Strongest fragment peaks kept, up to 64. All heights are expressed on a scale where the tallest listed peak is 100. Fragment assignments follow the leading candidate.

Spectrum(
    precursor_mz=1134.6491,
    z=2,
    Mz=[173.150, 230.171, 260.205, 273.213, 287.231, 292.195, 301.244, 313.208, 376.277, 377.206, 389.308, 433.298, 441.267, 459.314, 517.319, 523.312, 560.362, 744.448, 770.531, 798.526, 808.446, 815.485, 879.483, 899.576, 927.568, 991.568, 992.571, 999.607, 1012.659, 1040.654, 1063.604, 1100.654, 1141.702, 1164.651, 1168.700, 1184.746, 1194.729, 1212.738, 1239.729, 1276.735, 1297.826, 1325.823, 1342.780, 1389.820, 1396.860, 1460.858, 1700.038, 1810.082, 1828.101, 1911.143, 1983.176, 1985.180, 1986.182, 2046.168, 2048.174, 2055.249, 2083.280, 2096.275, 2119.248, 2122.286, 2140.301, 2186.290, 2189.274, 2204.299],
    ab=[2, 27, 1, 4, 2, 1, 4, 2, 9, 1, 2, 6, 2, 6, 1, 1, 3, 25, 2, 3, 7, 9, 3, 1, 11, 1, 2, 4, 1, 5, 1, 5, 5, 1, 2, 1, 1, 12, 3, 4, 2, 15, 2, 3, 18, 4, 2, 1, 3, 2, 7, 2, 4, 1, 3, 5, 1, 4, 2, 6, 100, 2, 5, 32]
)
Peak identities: 376.277 is y1+ +K(tmt); 523.312 is y2+ +M(ox); 808.446 is y5+ +PST; 879.483 is y6+ +A; 992.571 is y7+ +L; 1063.604 is y8+ +A; 1164.651 is y9+ +T; 377.206 is b1+ +(tmt)-M(ox); 991.568 is b4+ +QK(tmt)E; 1276.735 is b7+ +ITA; 1389.820 is b8+ +L; 1460.858 is b9+ +A; 459.314 is y2-CH4SO+; 560.362 is y3-CH4SO+; 744.448 is y5-CH4SO+; 815.485 is y6-CH4SO+; 999.607 is y8-CH4SO+; 1100.654 is y9-CH4SO+; 1342.780 is y11-CH4SO+; 1700.038 is y12-CH4SO+; 1828.101 is y13-CH4SO+; 441.267 is b2-CH4SO+; 798.526 is b3-CH4SO+; 927.568 is b4-CH4SO+; 1040.654 is b5-CH4SO+; 1141.702 is b6-CH4SO+; 1212.738 is b7-CH4SO+; 1325.823 is b8-CH4SO+; 1396.860 is b9-CH4SO+; 230.171 is whole tag
Likeliest peptide: (tmt)-M(ox)QK(tmt)EITALAPSTM(ox)K(tmt), probability 90%
Modifications: a TMT 6/10/11-plex tag on the N-terminus, oxidation on M1, a TMT 6/10/11-plex tag on K3, oxidation on M13 and a TMT 6/10/11-plex tag on K14
Theoretical neutral mass: 2267.2838 Da
Precursor error: -0.1 ppm
Matched intensity: 47%
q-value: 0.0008
Stretches of unproven order: Q2-E4, P10-T12

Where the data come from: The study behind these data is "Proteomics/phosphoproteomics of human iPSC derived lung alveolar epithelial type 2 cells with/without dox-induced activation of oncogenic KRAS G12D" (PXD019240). This sample is of Homo sapiens origin. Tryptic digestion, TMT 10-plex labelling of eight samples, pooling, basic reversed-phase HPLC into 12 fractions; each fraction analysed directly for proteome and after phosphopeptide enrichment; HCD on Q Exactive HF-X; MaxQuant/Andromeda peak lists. Sample details: strain: iPSC line with NKX2-1 GFP and SFTPC tdTomato reporters; material: iPSC-derived alveolar epithelial type 2 cells; genotype: doxycycline-inducible KRAS G12D in AAVS1; extract: whole proteome; tmt mix: doxycycline vs vehicle. Digestion was done with trypsin. Note that the instrument was Q Exactive HF-X. Peaks come from MaxQuant's processed lists, in which most multiply charged fragments are given as 1+.